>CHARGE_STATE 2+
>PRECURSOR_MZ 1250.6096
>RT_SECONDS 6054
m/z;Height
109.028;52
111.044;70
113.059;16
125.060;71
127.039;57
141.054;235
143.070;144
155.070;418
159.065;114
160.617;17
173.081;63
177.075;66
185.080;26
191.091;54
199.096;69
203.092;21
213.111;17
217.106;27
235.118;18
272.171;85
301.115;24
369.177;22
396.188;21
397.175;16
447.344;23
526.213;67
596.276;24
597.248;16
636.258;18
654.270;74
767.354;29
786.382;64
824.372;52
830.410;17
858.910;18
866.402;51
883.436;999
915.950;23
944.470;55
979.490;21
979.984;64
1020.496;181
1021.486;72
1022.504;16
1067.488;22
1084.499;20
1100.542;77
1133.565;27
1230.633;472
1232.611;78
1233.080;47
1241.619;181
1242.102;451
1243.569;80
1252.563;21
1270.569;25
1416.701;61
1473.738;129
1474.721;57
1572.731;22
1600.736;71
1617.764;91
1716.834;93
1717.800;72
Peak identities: y2+ +PR at 272.17 | y8+ at 786.38 | y9+ +P at 883.44 | y10+ +H at 1020.50 | y11+ +L at 1133.57 | y12+ +P at 1230.63 | y13+ +W at 1416.70 | y14+ +G at 1473.74 | y15++ +W at 830.41 | y16+ +G at 1716.83 | y16++ at 858.91 | y19++ +AGL at 979.49 | y21++ +LE at 1100.54 | b3+ +QGD at 301.12 | b11+ at 1084.50 | b12+ +W at 1270.57 | b15+ +PLH at 1617.76 | y9-NH3+ at 866.40 | b4-H2O+ at 396.19 | b4-NH3+ at 397.18 | b5-NH3+ at 526.21 | b6-H2O+ at 596.28 | b6-NH3+ at 597.25 | b7-NH3+ at 654.27 | b8-NH3+ at 767.35 | b9-NH3+ at 824.37 | b11-NH3+ at 1067.49 | b12-H2O+ at 1252.56 | b15-NH3+ at 1600.74 | precursor-H2O++ at 1241.62 | precursor-NH3++ at 1242.10 | internal HP at 235.12
Putative IDs: {"QGDLEAGLGWGWPLHPGSNQGAPR": "99%"}
Calculated monoisotopic mass: 2499.2044 Da
Precursor error: +0.1 ppm
Cleavages seen: 12 of 23
Organism: Homo sapiens
Measured neutral mass: 2499.205 Da

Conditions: The specimen is from Homo sapiens. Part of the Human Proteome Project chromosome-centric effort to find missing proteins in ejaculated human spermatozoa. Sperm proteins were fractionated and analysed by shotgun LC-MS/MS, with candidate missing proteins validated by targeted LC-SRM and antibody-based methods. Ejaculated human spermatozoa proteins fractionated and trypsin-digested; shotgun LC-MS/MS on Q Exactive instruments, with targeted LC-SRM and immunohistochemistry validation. Recorded for this sample: material: ejaculated spermatozoa. Protease for the digest: trypsin. These are HCD spectra.